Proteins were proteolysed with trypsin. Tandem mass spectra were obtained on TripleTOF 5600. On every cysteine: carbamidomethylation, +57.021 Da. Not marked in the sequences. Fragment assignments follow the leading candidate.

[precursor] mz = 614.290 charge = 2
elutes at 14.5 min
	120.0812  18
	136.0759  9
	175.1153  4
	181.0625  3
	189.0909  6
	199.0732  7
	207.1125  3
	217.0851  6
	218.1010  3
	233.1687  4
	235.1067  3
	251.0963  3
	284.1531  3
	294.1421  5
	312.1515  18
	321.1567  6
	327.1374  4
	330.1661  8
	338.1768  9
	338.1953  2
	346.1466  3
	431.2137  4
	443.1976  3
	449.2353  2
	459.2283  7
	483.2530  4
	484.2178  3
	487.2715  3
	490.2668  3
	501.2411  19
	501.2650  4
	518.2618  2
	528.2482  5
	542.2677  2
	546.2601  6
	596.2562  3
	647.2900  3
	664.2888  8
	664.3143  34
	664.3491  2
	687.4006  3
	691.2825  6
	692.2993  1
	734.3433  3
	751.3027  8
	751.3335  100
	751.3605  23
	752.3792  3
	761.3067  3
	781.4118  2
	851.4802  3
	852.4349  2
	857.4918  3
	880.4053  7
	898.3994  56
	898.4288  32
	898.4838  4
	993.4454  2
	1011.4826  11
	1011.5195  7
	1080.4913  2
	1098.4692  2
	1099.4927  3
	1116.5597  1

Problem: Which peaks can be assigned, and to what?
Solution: y1 +R 175.1153, y2 +Y 338.1768, y3 +Y 501.2411, y4 +Y 664.3143, y5 +S 751.3335, y6 +F 898.3994, y7 +L 1011.4826, b2 +ES 217.0851, b3 +L 330.1661, y2-NH3 321.1567, y3-NH3 484.2178, y4-NH3 647.2900, y6-H2O 880.4053, y8-H2O 1080.4913, b2-H2O 199.0732, b3-H2O 312.1515, b4-H2O 459.2283, b5-H2O 546.2601, int FS-CO 207.1125, int FS 235.1067, imm F 120.0812, imm Y 136.0759

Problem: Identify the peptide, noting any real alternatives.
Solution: ESLFSYYYR
Probability: 99%

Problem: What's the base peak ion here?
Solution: m/z 751.3335 is y5: the last 5 residues (SYYYR), charge 1+.